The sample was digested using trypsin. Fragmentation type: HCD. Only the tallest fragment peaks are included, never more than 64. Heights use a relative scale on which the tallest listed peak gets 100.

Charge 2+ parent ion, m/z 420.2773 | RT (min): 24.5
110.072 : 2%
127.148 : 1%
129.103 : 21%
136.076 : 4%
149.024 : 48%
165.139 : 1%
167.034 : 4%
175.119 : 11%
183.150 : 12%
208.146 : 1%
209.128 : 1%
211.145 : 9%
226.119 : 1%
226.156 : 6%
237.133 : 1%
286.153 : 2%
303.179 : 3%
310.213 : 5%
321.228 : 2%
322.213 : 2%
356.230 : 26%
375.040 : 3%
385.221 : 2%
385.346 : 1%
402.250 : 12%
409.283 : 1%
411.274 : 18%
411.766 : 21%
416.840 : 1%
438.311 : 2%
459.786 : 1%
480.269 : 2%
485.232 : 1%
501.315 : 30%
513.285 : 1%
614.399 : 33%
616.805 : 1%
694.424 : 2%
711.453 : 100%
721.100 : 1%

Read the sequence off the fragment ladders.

Precursor record: m/z 420.2773 | charge 2+ | neutral mass 838.540 Da.

Start at 19.018 (water plus a proton) and follow the y series from the C-terminus:
y1 175.119: +156.101 = R
y2 303.179: +128.060 = Q
y3 402.250: +99.071 = V
y4 501.315: +99.065 = V
y5 614.399: +113.084 = L/I
y6 711.453: +97.054 = P
Remainder from the last y ion to MH+: 128.09 = K

b ladder, starting at 1.007 for a proton, read from the N-terminus:
b2 226.156: +225.149 = a gap (could be K + P, in either order)
b4 438.311: +212.155 = a gap (could be L/I + V, in either order)
Last b -> MH+ - H2O (whole peptide): 383.23 = a stretch that the mass alone does not identify

The spectrum matches KPLVVQR, whose calculated mass is 838.539 Da. The mass differences alone cannot distinguish L from I.

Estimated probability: 0.99
Fragment annotation:
m/z 175.119: y1
m/z 303.179: y2
m/z 402.250: y3
m/z 501.315: y4
m/z 614.399: y5
m/z 711.453: y6
m/z 356.230: y6++
m/z 226.156: b2
m/z 438.311: b4
m/z 286.153: y2-NH3
m/z 385.221: y3-NH3
m/z 694.424: y6-NH3
m/z 208.146: b2-H2O
m/z 209.128: b2-NH3
m/z 321.228: b3-H2O
m/z 322.213: b3-NH3
m/z 211.145: b4-NH3++
m/z 411.274: precursor-H2O++
m/z 411.766: precursor-NH3++
m/z 310.213: internal PLV
m/z 409.283: internal PLVV